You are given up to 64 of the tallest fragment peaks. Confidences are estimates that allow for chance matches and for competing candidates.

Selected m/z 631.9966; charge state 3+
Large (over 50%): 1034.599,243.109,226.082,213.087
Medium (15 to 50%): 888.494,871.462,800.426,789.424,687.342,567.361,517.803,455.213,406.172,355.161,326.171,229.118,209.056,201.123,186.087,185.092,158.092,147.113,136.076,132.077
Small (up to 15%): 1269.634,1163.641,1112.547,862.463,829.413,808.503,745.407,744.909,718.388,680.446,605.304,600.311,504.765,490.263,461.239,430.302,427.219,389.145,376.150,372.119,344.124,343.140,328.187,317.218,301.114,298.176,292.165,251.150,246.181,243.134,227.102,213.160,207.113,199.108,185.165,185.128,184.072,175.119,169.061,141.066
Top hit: NQYPDIEPEQIHLAVK
ID confidence: 99%
Close rivals: none
PTMs: none
Chemical formula: C85H132N22O27
Theoretical neutral mass: 1892.9632 Da
Intensity explained: 49%
Bonds covered: 11 of 15
Taxon: Aliivibrio salmonicida
Peaks accounted for:
136.076,Y immonium
147.113,y1
226.082,b2-17
243.109,b2
246.181,y2
317.218,y3
326.171,PDI internal
355.161,PEQ internal
376.150,YPD internal
389.145,b3-17
406.172,b3
430.302,y4
455.213,PDIE internal
517.803,y9^2+
567.361,y5
605.304,PEQIH internal
680.446,y6
718.388,PEQIHL internal
744.909,y13^2+
745.407,y13^2+ iso1
808.503,y7
1034.599,y9
1163.641,y10

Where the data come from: The sample is from Aliivibrio salmonicida LFI1238. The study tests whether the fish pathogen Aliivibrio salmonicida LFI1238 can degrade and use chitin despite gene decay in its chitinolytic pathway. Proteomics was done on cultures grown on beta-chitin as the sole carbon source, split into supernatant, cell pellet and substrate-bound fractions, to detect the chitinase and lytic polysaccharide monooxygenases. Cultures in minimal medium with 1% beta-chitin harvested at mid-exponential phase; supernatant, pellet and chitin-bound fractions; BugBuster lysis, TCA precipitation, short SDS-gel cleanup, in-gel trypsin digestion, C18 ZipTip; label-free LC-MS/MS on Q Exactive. Sample details: strain: LFI1238; medium: minimal medium with 1% beta-chitin as sole carbon source; time: mid-exponential phase. Digested with trypsin. Fragment spectra were generated by HCD and measured on Q Exactive.